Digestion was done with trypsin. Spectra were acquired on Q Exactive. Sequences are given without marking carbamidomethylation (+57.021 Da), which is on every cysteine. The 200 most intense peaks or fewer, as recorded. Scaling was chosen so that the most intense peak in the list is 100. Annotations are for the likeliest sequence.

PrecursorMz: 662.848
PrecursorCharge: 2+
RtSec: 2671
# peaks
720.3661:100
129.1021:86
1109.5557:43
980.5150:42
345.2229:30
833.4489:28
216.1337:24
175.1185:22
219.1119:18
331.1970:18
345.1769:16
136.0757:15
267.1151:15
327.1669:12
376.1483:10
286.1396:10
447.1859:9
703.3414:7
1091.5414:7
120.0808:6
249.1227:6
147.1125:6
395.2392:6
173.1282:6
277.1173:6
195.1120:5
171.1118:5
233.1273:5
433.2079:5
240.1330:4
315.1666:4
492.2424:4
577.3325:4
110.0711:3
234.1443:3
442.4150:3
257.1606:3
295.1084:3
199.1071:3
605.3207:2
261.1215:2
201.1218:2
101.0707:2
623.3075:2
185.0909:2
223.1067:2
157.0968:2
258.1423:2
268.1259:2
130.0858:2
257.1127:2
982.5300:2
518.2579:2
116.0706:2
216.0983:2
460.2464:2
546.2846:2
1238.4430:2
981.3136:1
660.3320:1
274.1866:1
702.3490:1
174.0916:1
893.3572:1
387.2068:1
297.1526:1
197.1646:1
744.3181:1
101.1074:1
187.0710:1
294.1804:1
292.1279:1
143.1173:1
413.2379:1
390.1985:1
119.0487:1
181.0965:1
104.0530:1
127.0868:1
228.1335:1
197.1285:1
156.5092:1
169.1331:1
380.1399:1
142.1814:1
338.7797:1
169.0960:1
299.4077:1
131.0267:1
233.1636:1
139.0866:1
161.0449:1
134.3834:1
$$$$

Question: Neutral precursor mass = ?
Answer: By the relation M = (m/z − 1.00728) × 2, M is 1323.681 Da.

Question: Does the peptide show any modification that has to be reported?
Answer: The answer is no.

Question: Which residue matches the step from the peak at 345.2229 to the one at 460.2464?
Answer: The spacing of 115.0235 matches aspartate (D), whose residue mass is 115.0269.

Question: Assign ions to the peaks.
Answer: 101.11 (imm K); 120.08 (imm F); 136.08 (imm Y); 143.12 (AV-CO internal); 171.11 (AV internal); 175.12 (y1); 187.07 (DA internal); 199.11 (b2-NH3); 216.13 (b2); 233.13 (PY-CO internal); 240.13 (KE-H2O internal); 249.12 (EF-CO internal); 257.16 (y2-NH3); 258.14 (KE internal); 261.12 (PY internal); 274.19 (y2); 277.12 (EF internal); 286.14 (DAV internal); 327.17 (b3-H2O); 345.18 (b3); 345.22 (y3); 376.15 (PYD internal); 390.20 (EFL internal); 447.19 (PYDA internal); 460.25 (y4); 492.24 (b4); 577.33 (a5); 605.32 (b5); 623.31 (y5); 702.35 (y6-H2O); 703.34 (y6-NH3); 720.37 (y6); 833.45 (y7); 980.52 (y8); 1091.54 (y9-H2O); 1109.56 (y9)

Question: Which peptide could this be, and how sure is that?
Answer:
* SKEFLPYDAVR (0.99)

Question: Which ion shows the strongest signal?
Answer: m/z 720.3661 is due to y6, that is, the last 6 residues (PYDAVR), charge 1+.